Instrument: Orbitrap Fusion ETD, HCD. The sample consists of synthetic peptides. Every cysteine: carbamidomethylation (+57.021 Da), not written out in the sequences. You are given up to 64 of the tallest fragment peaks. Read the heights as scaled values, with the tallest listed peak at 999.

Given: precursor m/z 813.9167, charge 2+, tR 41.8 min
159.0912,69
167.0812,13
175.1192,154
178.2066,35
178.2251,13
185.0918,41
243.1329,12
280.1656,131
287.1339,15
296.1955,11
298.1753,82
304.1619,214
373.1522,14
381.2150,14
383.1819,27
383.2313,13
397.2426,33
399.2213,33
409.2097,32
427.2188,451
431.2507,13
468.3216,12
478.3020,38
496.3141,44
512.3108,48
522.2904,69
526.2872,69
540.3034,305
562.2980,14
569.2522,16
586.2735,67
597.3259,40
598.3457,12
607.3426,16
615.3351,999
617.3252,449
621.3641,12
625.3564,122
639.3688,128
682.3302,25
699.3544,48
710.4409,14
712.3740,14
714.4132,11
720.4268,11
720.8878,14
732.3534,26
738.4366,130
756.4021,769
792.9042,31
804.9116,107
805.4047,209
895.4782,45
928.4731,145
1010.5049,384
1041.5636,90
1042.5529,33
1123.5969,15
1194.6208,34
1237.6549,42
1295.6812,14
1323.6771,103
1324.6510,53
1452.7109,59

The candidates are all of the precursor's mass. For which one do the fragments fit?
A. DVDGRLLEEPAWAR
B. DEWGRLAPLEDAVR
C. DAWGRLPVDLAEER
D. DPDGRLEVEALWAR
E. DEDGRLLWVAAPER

Select C (DAWGRLPVDLAEER).

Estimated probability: 99%
Marked peaks: imm. W 159.0912; y1 175.1192; y2-17 287.1339; y2 304.1619; b3 373.1522; internal-VDLA 399.2213; b10(2+) 562.2980; b5-17 569.2522; b5 586.2735; y5 617.3252; b6-17 682.3302; b6 699.3544; y12-17(2+) 712.3740; y12(2+) 720.8878; y6 732.3534; y13(2+) 756.4021; p-18(2+) 804.9116; p-17(2+) 805.4047; b8 895.4782; y8 928.4731; b9 1010.5049; y9 1041.5636; y9+i 1042.5529; b10 1123.5969; b11 1194.6208; y11-17 1237.6549; a12 1295.6812; b12 1323.6771; b13 1452.7109